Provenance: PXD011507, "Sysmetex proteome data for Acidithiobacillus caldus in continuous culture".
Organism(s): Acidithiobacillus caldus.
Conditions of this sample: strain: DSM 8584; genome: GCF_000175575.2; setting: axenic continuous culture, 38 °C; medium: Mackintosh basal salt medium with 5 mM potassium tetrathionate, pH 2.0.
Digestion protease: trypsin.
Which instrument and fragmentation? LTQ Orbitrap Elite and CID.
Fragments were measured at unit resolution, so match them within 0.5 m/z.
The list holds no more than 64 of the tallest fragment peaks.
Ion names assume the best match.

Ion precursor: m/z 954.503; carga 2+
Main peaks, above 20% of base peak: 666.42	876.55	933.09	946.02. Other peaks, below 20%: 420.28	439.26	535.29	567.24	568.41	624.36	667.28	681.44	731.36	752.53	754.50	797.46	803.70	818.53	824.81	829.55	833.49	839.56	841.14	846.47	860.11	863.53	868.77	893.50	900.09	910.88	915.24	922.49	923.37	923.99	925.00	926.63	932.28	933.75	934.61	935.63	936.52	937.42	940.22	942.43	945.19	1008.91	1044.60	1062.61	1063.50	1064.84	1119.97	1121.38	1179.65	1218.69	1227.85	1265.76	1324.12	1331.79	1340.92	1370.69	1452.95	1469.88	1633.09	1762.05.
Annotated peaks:
439.26	y3
666.42	y11^2
681.44	y5
797.46	y13^2
818.53	a7
829.55	b7-NH3
846.47	b7
876.55	y15^2
926.63	b8-NH3
1044.60	y9-H2O
1062.61	y9
1063.50	y9+i
1218.69	y10
1227.85	b11
1331.79	y11
1340.92	b12
1452.95	b13-NH3
1469.88	b13
1762.05	b15
Proposed peptide: [Carbamyl]-ISAFDIRPGNILEYEK
Confidence in the match: probable
Source protein: Elongation factor P (efp, A0A1E7YMT0) | Residues the ladder does not order: S2-A3, F4-D5, P8-I11, Y14-E15